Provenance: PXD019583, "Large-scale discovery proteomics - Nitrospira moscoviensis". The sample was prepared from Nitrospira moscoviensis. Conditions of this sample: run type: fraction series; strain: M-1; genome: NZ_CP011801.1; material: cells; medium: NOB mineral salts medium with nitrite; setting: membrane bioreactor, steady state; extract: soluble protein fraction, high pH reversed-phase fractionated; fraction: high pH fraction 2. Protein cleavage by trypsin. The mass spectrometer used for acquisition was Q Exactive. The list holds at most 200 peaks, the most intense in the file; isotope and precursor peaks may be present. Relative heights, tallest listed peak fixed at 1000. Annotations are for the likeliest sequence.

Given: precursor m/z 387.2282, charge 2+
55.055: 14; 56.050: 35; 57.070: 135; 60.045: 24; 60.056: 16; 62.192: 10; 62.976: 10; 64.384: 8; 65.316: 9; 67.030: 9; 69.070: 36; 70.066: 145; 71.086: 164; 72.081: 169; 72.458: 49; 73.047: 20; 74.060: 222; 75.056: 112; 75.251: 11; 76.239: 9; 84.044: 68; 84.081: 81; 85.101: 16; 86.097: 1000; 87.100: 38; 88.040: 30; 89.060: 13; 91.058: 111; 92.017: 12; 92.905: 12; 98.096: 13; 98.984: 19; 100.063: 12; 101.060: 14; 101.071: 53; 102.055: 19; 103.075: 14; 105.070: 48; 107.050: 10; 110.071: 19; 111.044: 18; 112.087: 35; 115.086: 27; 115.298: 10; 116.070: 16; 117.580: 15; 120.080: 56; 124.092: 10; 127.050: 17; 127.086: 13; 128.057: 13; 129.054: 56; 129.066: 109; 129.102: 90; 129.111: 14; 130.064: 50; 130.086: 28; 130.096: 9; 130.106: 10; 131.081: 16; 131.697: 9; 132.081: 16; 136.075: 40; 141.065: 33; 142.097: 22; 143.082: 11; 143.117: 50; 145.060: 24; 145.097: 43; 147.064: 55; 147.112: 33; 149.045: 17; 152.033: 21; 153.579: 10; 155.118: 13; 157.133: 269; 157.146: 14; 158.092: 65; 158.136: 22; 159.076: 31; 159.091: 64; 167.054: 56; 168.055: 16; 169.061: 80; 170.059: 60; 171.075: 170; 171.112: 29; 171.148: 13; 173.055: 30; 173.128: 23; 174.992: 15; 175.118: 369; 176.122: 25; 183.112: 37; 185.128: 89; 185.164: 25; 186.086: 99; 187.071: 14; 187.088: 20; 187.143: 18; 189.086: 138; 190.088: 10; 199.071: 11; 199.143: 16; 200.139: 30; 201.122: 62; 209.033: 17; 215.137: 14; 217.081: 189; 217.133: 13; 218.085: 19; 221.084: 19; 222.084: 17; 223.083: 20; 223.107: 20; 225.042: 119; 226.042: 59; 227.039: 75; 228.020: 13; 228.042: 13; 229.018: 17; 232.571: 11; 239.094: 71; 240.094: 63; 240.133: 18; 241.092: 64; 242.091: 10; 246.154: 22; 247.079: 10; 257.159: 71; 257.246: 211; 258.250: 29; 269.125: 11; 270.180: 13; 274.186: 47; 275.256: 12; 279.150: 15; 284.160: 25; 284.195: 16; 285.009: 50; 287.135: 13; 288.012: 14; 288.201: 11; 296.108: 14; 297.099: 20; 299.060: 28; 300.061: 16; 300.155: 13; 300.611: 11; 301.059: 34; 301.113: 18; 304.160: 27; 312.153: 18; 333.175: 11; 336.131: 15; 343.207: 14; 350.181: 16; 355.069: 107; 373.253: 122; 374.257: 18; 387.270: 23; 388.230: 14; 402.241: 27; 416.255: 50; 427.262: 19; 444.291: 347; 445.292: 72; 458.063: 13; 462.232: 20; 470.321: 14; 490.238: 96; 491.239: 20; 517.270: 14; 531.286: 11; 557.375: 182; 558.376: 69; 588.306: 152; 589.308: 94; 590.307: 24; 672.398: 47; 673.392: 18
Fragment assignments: y1 +R = 175.12, y2 +V = 274.19, y3 +V = 373.25, y4 +A = 444.29, y5 +I = 557.38, y6 +D = 672.40, b2 +TD = 217.08, y1-NH3 = 158.09, y2-NH3 = 257.16, y4-NH3 = 427.26, b2-H2O = 199.07, b3-H2O = 312.15, a1 = 74.06, a2 = 189.09, int. AVV = 270.18, int. IAV = 284.20, int. DIA = 300.16, imm. V = 72.08, imm. L/I = 86.10, imm. D = 88.04, imm. R-NH3 = 112.09, imm. R = 129.11, imm. L/I isotope = 87.10, y1 isotope = 176.12, a2 isotope = 190.09, b2 isotope = 218.09, y3 isotope = 374.26, y4 isotope = 445.29, y5 isotope = 558.38
Suggested sequence: TDIAVVR (confident, 99%)
Molecular formula: C33H60N10O11; Mass error: -3.2 ppm; Intensity explained: 38%; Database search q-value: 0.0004; Taxon: Nitrospira moscoviensis; Measured neutral mass: 772.442 Da; Residues whose order the peaks leave open: none